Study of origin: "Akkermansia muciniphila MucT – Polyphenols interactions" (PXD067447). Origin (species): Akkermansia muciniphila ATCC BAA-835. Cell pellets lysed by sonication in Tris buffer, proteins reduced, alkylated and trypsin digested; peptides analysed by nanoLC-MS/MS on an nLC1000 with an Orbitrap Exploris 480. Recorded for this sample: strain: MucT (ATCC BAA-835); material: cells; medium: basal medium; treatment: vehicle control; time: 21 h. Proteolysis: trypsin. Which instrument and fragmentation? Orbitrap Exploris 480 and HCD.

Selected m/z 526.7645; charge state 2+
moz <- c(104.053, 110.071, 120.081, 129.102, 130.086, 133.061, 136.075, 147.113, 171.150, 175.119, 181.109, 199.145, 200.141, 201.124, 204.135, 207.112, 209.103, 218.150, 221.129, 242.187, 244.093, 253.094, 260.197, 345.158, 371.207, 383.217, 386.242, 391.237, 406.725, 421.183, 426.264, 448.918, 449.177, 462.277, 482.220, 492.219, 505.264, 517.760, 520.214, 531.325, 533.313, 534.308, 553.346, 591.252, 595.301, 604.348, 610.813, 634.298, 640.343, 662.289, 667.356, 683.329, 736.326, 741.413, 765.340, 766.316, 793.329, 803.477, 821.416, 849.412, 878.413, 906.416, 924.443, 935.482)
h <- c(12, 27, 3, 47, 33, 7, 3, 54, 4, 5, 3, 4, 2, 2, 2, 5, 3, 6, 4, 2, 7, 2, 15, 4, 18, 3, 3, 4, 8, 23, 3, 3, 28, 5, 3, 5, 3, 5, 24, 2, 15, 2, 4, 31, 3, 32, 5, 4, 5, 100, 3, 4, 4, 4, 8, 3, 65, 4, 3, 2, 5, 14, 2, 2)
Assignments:
m/z 147.113: y1
m/z 260.197: y2
m/z 391.237: y3
m/z 462.277: y4
m/z 533.313: y5
m/z 604.348: y6
m/z 741.413: y7
m/z 371.207: y7^2+
m/z 406.725: y8^2+
m/z 449.177: b4
m/z 520.214: b5
m/z 591.252: b6
m/z 662.289: b7
m/z 793.329: b8
m/z 906.416: b9
m/z 129.102: y1-H2O
m/z 130.086: y1-NH3
m/z 242.187: y2-H2O
m/z 421.183: a4
m/z 492.219: a5
m/z 634.298: a7
m/z 878.413: a9
m/z 517.760: precursor-H2O^2+
m/z 181.109: AH-CO internal
m/z 209.103: AH internal
m/z 345.158: AAAM internal
m/z 104.053: Imm-M
m/z 110.071: Imm-H
Putative IDs:
1. (pyro)-QEAHAAAMIK [99%]
Modified residues: cyclisation to pyroglutamate on the N-terminus
Molecular formula: C45H73N13O14S
Calculated monoisotopic mass: 1051.5121 Da
Error: +2.3 ppm
Bond coverage: 8 of 9
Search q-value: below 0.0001
Protein match: EF-hand domain-containing protein (CXT95_04280, A0AAX0WLT7)
Location: 199-208
Neutral mass: 1051.514 Da